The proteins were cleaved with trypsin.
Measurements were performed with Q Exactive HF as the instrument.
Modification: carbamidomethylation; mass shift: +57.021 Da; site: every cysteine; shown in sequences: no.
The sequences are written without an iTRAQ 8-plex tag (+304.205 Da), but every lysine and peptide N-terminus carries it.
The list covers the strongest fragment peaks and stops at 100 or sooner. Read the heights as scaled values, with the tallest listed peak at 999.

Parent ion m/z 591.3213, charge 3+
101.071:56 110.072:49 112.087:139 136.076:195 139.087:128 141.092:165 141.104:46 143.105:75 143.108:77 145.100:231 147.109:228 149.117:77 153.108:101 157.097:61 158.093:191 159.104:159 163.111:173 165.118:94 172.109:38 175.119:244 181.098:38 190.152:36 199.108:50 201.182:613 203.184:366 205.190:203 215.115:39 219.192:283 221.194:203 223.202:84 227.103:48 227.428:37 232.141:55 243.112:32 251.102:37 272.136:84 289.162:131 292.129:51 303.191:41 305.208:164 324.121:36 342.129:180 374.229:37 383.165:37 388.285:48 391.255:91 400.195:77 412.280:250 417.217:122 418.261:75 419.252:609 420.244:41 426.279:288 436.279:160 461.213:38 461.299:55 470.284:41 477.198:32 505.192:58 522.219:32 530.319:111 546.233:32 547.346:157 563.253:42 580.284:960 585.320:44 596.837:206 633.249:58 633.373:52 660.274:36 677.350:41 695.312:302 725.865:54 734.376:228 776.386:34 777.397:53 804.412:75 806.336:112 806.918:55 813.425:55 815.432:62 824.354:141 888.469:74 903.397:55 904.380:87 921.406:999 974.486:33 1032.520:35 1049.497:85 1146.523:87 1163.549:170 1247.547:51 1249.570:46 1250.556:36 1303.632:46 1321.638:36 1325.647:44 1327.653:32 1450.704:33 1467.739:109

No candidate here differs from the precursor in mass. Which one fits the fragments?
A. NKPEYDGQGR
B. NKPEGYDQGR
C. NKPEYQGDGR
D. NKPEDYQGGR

Answer D: NKPEDYQGGR. Matching b and y ions: 10 for A, 9 for B, 9 for C and 13 for D.

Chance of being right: 99%
Identified fragments: immonium Q = 101.071; immonium R-17 = 112.087; immonium Y = 136.076; y1-17 = 158.093; y1 = 175.119; int(PE-28) = 199.108; y2-17 = 215.115; int(PE) = 227.103; y2 = 232.141; y3-17 = 272.136; y3 = 289.162; int(YQ) = 292.129; int(PED-18) = 324.121; int(PED) = 342.129; a1 = 391.255; y4-17 = 400.195; y4 = 417.217; b1 = 419.252; b2(2+) = 426.279; y8(2+) = 461.213; int(PEDY) = 505.192; b4-18(2+) = 530.319; y5-17 = 563.253; y5 = 580.284; prec-18(3+) = 585.320; b5(2+) = 596.837; int(PEDYQ) = 633.249; y9(2+) = 677.350; y6 = 695.312; y7-18 = 806.336; y7 = 824.354; y8-18 = 903.397; y8-17 = 904.380; y8 = 921.406